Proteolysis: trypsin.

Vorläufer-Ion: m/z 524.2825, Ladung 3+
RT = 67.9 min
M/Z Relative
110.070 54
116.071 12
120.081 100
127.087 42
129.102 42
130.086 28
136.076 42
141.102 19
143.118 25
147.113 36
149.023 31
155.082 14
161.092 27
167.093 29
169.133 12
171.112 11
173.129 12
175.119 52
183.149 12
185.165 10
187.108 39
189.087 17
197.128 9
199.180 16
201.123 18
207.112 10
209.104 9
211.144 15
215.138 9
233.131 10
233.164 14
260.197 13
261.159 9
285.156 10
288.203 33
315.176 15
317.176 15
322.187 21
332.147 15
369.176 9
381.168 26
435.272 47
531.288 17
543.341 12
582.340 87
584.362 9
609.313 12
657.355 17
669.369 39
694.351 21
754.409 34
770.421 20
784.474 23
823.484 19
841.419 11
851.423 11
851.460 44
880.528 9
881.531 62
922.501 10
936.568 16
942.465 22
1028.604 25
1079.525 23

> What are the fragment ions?
immonium F at 120.081 | immonium H at 110.070 | y(8) at 851.460 | a(2) at 127.087 | y(1)-H2O at 129.102 | y(1) at 147.113 | y(7) at 754.409 | y(1)-NH3 at 130.086 | y(6) at 657.355 | b(2) at 155.082 | y(2) at 260.197 | y(9) at 922.501

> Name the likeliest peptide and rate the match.
- GPPLFHAPPPNGEIK (99%)